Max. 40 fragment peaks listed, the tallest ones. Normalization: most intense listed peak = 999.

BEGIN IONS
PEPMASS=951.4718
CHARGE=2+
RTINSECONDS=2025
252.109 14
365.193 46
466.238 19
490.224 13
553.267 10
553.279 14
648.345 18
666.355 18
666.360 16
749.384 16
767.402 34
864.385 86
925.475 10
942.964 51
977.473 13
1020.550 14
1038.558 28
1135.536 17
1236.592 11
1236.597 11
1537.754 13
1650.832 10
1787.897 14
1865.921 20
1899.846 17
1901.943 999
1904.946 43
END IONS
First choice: NHLTSLTGTLPNYDNNK
Reliability: firm
Next best: none
Molecular formula: C81H128N24O29; Mass error: +0.6 ppm; Intensity explained: 92%; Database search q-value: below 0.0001
Interpreted peaks: p 1901.943, y7 864.385, p-NH3(2+) 942.964, b3 365.193, b7 767.402, b10 1038.558, b4 466.238, b6-H2O 648.345, b6 666.355, y10 1135.536, b7-H2O 749.384, b2 252.109, b10-H2O 1020.550, y16 1787.897, y14 1537.754, y4 490.224, y8 977.473, y11 1236.592, y15 1650.832, b9 925.475, b5 553.267

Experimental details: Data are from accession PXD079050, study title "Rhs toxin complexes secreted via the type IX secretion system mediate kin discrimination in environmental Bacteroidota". The sample was taken from Chryseobacterium nematophagum. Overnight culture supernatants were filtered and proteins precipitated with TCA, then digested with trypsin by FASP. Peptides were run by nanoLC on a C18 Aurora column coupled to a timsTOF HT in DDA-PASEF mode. Experimental condition: material: culture supernatant (secreted proteins); genotype: wild type; time: overnight culture; extract: TCA precipitation. Proteolytic enzyme: trypsin. MS instrument: timsTOF HT.